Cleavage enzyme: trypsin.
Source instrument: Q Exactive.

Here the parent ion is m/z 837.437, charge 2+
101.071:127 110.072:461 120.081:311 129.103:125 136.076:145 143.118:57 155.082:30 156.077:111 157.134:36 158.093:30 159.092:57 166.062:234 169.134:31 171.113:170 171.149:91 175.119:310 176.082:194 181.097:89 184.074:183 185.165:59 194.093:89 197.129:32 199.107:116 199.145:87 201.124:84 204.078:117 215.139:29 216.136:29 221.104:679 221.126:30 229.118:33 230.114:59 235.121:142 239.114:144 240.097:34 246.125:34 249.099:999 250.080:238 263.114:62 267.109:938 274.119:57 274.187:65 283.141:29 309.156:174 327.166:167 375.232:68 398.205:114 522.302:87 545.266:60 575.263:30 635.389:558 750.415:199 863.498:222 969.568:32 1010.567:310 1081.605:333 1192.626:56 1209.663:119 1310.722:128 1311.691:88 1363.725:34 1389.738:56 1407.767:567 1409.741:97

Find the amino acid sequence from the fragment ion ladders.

The neutral mass of the precursor (m/z 837.437, 2+) is 1672.859 Da.

y ions read from the C-terminal end; the starting point is water plus a proton (19.018):
y1 175.119: +156.101 = R
y2 274.187: +99.068 = V
y3 375.232: +101.045 = T
y4 522.302: +147.070 = F
y5 635.389: +113.087 = L/I
y6 750.415: +115.026 = D
y7 863.498: +113.083 = L/I
y8 1010.567: +147.069 = F
y9 1081.605: +71.038 = A
y10 1209.663: +128.058 = Q
y11 1310.722: +101.059 = T
y12 1407.767: +97.045 = P
End of the y ladder to MH+: 266.10 = tentatively E + H, order unknown

Sequence with mass gaps: [266.10]PTQAFLDLFTVR. Each L may be isoleucine.

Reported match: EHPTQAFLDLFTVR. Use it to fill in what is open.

Gap 266.10 -> EH (266.102)
The peptide's calculated mass is 1672.857 Da.

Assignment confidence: 99%
Annotated peaks:
- 101.071: immonium Q
- 110.072: immonium H
- 120.081: immonium F
- 158.093: y1-NH3
- 171.113: internal PT-CO
- 175.119: y1
- 181.097: internal PT-H2O
- 199.107: internal PT
- 201.124: internal TV
- 229.118: internal LD
- 230.114: internal TQ
- 235.121: internal HP
- 239.114: a2
- 249.099: b2-H2O
- 267.109: b2
- 274.187: y2
- 309.156: internal PTQ-H2O
- 327.166: internal PTQ
- 375.232: y3
- 398.205: internal PTQA
- 522.302: y4
- 575.263: b5-H2O
- 635.389: y5
- 750.415: y6
- 863.498: y7
- 1010.567: y8
- 1081.605: y9
- 1192.626: y10-NH3
- 1209.663: y10
- 1310.722: y11
- 1407.767: y12